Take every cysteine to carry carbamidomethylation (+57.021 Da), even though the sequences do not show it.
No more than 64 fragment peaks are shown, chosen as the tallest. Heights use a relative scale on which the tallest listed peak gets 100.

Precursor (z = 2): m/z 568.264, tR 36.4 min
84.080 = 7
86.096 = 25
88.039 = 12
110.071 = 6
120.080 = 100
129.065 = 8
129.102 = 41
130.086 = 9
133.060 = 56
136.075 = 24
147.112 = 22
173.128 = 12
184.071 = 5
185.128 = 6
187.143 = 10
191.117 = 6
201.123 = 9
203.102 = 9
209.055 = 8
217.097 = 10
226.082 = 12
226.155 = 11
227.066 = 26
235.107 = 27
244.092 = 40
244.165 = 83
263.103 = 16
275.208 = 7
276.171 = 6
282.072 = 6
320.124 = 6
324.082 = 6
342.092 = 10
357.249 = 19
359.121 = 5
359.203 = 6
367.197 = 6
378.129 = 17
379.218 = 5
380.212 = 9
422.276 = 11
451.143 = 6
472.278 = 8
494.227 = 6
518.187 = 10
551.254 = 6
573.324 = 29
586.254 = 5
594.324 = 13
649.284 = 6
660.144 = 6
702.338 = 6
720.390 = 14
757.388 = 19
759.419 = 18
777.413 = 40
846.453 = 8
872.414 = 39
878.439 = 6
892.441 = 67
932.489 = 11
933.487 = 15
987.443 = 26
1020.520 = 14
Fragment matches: 147.112 = y1+ +K, 244.165 = y2+ +P, 357.249 = y3+ +L, 472.278 = y4+ +D, 573.324 = y5+ +T, 720.390 = y6+ +F, 777.413 = y7+ +G, 892.441 = y8+ +D, 244.092 = b2+ +DQ, 359.121 = b3+ +D, 129.102 = y1-H2O+, 130.086 = y1-NH3+, 226.155 = y2-H2O+, 226.082 = b2-H2O+, 227.066 = b2-NH3+, 342.092 = b3-NH3+, 88.039 = a1+, 320.124 = int(DGF), 84.080 = imm K-NH3, 86.096 = imm L/I, 120.080 = imm F
Peptide matches: {"DQDGFTDLPK": "99%"}
Modified residues: none
Chemical formula: C49H74N12O19
Intensity explained: 53%
Bond coverage: 8 of 9
Precursor neutral mass: 1134.513 Da
Residues the ladder does not order: D1-Q2

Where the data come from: The analysed material came from Prevotella intermedia ATCC 25611 = DSM 20706. Experimental condition: strain: ATCC 25611. For digestion, trypsin was used. The instrument used was Orbitrap Fusion Lumos.